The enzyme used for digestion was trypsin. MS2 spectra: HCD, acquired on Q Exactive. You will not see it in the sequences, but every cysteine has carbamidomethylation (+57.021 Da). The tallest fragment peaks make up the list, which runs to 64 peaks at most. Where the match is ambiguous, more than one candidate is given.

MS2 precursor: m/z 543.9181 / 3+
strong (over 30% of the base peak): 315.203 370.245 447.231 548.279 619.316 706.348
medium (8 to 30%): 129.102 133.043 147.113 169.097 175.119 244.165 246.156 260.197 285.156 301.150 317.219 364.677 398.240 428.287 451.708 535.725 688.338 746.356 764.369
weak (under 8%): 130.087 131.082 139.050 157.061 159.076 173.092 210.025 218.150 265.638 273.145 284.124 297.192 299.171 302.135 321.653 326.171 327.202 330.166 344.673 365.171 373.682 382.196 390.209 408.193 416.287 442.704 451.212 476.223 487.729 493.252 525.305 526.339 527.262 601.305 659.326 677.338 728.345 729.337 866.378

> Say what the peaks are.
{"175.119": "y1 +R", "390.209": "y3 +TN", "447.231": "y4 +G", "548.279": "y5 +T", "619.316": "y6 +A", "706.348": "y7 +S", "866.378": "y8 +C", "493.252": "b5", "677.338": "b7 +PS", "764.369": "b8 +S", "265.638": "y5-H2O++", "601.305": "y6-H2O", "688.338": "y7-H2O", "344.673": "y7-H2O++", "476.223": "b5-NH3", "659.326": "b7-H2O", "330.166": "b7-H2O++", "746.356": "b8-H2O", "373.682": "b8-H2O++", "133.043": "immonium C(cam)"}

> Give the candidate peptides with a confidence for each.
QLHGGPSSCSATGTNR (99%)

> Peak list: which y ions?
y1, y3, y4, y5, y6, y7 and y8.